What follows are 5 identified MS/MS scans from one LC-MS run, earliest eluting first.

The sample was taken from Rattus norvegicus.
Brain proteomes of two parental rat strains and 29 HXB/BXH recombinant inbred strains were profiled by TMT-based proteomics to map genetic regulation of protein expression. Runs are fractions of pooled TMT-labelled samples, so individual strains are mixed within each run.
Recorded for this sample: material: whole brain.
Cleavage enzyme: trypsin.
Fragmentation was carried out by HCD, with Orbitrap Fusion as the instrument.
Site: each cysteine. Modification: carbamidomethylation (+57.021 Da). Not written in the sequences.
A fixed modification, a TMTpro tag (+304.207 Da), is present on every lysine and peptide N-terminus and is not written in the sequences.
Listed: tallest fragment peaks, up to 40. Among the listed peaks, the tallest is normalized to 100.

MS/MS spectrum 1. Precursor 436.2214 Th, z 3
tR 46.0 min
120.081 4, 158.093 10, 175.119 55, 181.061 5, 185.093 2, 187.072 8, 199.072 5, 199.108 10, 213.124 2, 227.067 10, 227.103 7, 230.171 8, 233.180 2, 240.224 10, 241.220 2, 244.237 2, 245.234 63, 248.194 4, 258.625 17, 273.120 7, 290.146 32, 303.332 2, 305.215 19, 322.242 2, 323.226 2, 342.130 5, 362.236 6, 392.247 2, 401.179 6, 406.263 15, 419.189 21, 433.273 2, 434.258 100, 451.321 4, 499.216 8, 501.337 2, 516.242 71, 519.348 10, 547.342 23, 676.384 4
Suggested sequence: EIEDPEDR
How sure: 99%
Could also be: -
Protein's organism: Rattus norvegicus
Peak identities: 158.093 y1-NH3 | 175.119 y1 | 199.108 internal PE-CO | 227.103 internal PE | 258.625 y4^2 | 273.120 y2-NH3 | 290.146 y2 | 305.215 tag ion | 342.130 internal EDP | 401.179 y3-H2O | 406.263 a1 | 419.189 y3 | 434.258 b1 | 499.216 y4-NH3 | 516.242 y4 | 519.348 a2 | 547.342 b2 | 676.384 b3

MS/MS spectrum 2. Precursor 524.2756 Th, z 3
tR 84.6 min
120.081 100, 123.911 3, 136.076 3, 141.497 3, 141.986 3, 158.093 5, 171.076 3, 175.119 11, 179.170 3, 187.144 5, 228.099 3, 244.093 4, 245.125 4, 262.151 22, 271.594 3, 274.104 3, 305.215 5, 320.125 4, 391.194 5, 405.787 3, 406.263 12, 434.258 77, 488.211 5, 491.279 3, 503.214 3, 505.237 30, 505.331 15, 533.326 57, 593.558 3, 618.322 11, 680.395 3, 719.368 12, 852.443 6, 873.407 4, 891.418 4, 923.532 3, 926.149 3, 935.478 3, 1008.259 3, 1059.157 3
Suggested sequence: EVFGDTLNESR
How sure: 99%
Could also be: -
Peak identities: 120.081 imm F | 158.093 y1-NH3 | 175.119 y1 | 244.093 internal NE | 245.125 y2-NH3 | 262.151 y2 | 274.104 internal GDT | 305.215 tag ion | 320.125 internal FGD | 391.194 y3 | 406.263 a1 | 434.258 b1 | 488.211 y4-NH3 | 505.237 y4 | 505.331 a2 | 533.326 b2 | 618.322 y5 | 680.395 b3 | 719.368 y6 | 852.443 b5 | 873.407 y8-H2O | 891.418 y8 | 935.478 b6-H2O

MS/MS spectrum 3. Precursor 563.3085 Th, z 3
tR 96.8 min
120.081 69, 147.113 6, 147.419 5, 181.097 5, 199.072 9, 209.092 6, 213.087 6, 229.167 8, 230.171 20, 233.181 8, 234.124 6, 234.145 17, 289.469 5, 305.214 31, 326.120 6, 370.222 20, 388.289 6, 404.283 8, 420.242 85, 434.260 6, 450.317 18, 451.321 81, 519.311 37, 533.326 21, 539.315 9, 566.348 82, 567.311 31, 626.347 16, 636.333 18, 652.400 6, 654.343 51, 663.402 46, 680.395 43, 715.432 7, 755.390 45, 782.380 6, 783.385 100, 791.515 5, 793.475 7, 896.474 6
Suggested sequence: DFSELEPDK
How sure: 98%
Could also be: -
Protein's organism: Rattus norvegicus
Peak identities: 120.081 imm F | 213.087 internal PD | 305.214 tag ion | 420.242 b1 | 451.321 y1 | 539.315 a2 | 566.348 y2 | 567.311 b2 | 626.347 a3 | 636.333 b3-H2O | 654.343 b3 | 663.402 y3 | 755.390 a4 | 783.385 b4 | 896.474 b5

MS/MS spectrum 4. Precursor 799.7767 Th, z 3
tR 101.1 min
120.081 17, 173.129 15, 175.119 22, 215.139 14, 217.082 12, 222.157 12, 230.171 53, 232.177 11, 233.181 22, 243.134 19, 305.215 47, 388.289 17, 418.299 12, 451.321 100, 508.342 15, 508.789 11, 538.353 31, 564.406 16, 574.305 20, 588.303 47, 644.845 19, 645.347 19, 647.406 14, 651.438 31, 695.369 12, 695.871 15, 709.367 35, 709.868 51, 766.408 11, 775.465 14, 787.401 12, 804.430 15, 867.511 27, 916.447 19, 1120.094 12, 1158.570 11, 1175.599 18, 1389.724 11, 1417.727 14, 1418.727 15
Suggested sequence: NNRDELELELSESLK
How sure: 99%
Could also be: -
Protein's organism: Rattus norvegicus
Peak identities: 215.139 internal EL-CO | 217.082 internal SE | 243.134 internal EL | 305.215 tag ion | 451.321 y1 | 564.406 y2 | 588.303 b7^2 | 644.845 b8^2 | 645.347 b8^2 iso1 | 651.438 y3 | 709.367 b9^2 | 709.868 b9^2 iso1 | 787.401 b4-NH3 | 804.430 b4 | 867.511 y5 | 916.447 b5-NH3 | 1158.570 b7-NH3 | 1175.599 b7 | 1389.724 a9 | 1417.727 b9 | 1418.727 b9 iso1

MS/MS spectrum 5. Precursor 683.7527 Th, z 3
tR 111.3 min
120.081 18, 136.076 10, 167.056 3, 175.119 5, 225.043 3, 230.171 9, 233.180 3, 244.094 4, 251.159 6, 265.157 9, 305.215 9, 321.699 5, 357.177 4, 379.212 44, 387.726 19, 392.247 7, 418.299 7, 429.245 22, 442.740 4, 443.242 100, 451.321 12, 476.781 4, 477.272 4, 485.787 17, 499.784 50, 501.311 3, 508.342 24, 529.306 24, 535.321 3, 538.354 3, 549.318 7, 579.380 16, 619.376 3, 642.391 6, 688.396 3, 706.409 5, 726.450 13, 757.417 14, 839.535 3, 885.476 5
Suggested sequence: SHIDQLVLIFAGK
How sure: 99%
Could also be: -
Protein's organism: Rattus norvegicus
Peak identities: 120.081 imm F | 244.094 internal DQ | 265.157 b2^2 | 305.215 tag ion | 321.699 b3^2 | 357.177 internal IDQ | 379.212 b4^2 | 392.247 b1 | 443.242 b5^2 | 451.321 y1 | 499.784 b6^2 | 501.311 a2 | 508.342 y2 | 529.306 b2 | 549.318 b7^2 | 579.380 y3 | 642.391 b3 | 726.450 y4 | 757.417 b4 | 839.535 y5 | 885.476 b5